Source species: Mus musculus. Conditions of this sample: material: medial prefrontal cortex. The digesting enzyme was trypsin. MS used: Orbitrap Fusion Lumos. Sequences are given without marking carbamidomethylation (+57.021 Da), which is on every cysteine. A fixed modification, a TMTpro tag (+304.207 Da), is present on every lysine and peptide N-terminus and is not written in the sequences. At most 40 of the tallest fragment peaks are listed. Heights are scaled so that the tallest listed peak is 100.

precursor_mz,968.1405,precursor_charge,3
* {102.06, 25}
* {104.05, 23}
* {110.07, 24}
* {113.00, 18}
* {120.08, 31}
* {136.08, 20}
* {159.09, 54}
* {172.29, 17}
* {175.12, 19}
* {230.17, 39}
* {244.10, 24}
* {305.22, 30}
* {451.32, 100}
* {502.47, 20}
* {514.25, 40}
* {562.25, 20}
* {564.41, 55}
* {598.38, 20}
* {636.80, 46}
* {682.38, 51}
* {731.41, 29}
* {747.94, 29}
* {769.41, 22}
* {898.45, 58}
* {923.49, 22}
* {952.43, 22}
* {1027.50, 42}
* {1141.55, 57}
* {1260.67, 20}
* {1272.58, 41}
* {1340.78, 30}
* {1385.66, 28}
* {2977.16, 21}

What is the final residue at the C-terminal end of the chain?
Lysine (K)

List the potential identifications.
1. TEFSEENMLFWMACEELK, probability 99%

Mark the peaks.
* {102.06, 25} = immonium E
* {104.05, 23} = immonium M
* {110.07, 24} = ?
* {113.00, 18} = ?
* {120.08, 31} = immonium F
* {136.08, 20} = ?
* {159.09, 54} = immonium W
* {172.29, 17} = ?
* {175.12, 19} = ?
* {230.17, 39} = ?
* {244.10, 24} = internal-EN
* {305.22, 30} = cleaved tag
* {451.32, 100} = y1
* {502.47, 20} = ?
* {514.25, 40} = ?
* {562.25, 20} = ?
* {564.41, 55} = y2
* {598.38, 20} = ?
* {636.80, 46} = ?
* {682.38, 51} = b3
* {731.41, 29} = ?
* {747.94, 29} = ?
* {769.41, 22} = b4
* {898.45, 58} = b5
* {923.49, 22} = ?
* {952.43, 22} = ?
* {1027.50, 42} = b6
* {1141.55, 57} = b7
* {1260.67, 20} = ?
* {1272.58, 41} = b8
* {1340.78, 30} = ?
* {1385.66, 28} = b9
* {2977.16, 21} = ?

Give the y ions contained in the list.
y1 and y2.

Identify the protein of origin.
Regulator of G-protein signaling 20 (Rgs20, Q9QZB1), residues 133 to 150.

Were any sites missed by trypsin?
The peptide contains none.

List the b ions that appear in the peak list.
b3, b4, b5, b6, b7, b8 and b9.